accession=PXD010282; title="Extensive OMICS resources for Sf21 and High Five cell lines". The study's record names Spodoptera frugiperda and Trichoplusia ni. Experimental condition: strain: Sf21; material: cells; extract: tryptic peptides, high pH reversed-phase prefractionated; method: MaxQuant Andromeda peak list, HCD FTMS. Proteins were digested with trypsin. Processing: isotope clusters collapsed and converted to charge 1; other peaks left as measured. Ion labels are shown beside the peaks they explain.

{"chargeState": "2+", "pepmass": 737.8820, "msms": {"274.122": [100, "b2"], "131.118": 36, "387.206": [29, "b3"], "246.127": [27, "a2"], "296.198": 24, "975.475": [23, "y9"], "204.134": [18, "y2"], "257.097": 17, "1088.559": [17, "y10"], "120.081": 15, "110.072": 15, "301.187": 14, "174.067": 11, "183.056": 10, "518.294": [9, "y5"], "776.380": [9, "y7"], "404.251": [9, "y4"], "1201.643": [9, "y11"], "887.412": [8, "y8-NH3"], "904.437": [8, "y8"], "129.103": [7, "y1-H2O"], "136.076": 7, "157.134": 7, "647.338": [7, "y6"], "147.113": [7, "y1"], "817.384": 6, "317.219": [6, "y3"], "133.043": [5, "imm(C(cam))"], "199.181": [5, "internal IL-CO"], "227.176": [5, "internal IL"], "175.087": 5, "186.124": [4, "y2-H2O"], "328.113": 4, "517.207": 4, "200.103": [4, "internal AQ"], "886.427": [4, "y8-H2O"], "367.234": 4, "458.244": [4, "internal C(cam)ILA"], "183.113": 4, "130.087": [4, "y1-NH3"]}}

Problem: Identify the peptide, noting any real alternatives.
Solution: LC(cam)ILAQEENSLGK, probability 0.99

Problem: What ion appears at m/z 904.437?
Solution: m/z 904.437 corresponds to y8, i.e. the last 8 residues (QEENSLGK), charge 1+.

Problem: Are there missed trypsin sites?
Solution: No site was missed.